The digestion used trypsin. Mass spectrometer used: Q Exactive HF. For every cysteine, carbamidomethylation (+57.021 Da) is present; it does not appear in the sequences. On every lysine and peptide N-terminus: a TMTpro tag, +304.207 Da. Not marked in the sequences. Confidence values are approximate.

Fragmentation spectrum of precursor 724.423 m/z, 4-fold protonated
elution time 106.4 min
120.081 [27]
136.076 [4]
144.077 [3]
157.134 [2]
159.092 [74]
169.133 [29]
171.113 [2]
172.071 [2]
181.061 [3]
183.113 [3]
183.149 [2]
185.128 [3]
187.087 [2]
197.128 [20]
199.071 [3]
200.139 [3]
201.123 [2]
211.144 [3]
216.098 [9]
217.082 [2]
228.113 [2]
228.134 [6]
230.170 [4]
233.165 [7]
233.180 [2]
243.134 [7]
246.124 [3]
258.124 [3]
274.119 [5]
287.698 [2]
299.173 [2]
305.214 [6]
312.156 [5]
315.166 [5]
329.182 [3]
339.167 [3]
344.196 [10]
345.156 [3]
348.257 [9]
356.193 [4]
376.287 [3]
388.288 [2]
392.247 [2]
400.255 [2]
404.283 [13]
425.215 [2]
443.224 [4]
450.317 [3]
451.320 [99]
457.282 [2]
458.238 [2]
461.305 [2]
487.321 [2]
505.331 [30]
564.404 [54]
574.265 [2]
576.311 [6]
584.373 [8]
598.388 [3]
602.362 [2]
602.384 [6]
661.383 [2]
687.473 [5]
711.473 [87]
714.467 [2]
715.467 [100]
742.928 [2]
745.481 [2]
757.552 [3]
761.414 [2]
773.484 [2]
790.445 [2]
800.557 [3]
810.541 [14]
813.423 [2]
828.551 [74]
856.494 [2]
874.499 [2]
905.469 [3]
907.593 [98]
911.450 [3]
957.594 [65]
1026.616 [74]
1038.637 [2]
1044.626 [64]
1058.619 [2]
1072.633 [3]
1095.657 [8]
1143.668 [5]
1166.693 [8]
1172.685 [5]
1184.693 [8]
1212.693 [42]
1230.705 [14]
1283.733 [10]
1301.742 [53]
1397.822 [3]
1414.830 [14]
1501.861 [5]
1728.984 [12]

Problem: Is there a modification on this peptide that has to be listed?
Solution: No, none.

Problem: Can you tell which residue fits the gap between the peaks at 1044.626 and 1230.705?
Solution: The peaks are 186.079 apart, matching tryptophan (W) with residue mass 186.079.

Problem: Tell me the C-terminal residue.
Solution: The residue is lysine (K).

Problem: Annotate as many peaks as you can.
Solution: 451.32 y1 +K, 564.40 y2 +L, 711.47 y3 +F, 810.54 y4 +V, 907.59 y5 +P, 1038.64 y6 +M, 1095.66 y7 +G, 1166.69 y8 +A, 404.28 b1 +V, 505.33 b2 +T, 602.38 b3 +P, 715.47 b4 +L, 828.55 b5 +L, 957.59 b6 +E, 1044.63 b7 +S, 1230.71 b8 +W, 1301.74 b9 +A, 1414.83 b10 +L, 1501.86 b11 +S, 1728.98 b13 +QV, 487.32 b2-H2O, 584.37 b3-H2O, 1026.62 b7-H2O, 1212.69 b8-H2O, 1283.73 b9-H2O, 376.29 a1, 687.47 a4, 800.56 a5, 157.13 internal AL-CO, 169.13 internal PV-CO, 171.11 internal VA, 183.11 internal LS-H2O, 183.15 internal PL-CO, 185.13 internal AL, 197.13 internal PV, 199.07 internal ES-H2O, 200.14 internal QV-CO, 201.12 internal LS, 211.14 internal PL, 216.10 internal SQ, 217.08 internal ES, 228.13 internal QV, 243.13 internal LE, 246.12 internal SW-CO, 258.12 internal WA, 274.12 internal SW, 299.17 internal QVA, 315.17 internal SQV, 329.18 internal LSQ, 344.20 internal PVF, 345.16 internal SWA, 356.19 internal QVAG, 457.28 internal PVFL, 458.24 internal SWAL, 120.08 immonium F, 159.09 immonium W, 305.21 whole tag

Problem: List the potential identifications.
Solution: VTPLLESWALSQVAGMPVFLK (prob. 0.99)

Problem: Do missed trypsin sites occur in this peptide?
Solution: Count: 0.

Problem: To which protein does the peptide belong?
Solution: Serine dehydratase-like (Sdsl, A0A6N3IN21), residues 17 to 37.

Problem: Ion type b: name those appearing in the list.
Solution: b1, b2, b3, b4, b5, b6, b7, b8, b9, b10, b11 and b13.

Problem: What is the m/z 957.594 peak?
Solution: m/z 957.594, ion b6, the first 6 residues (VTPLLE), charge 1+.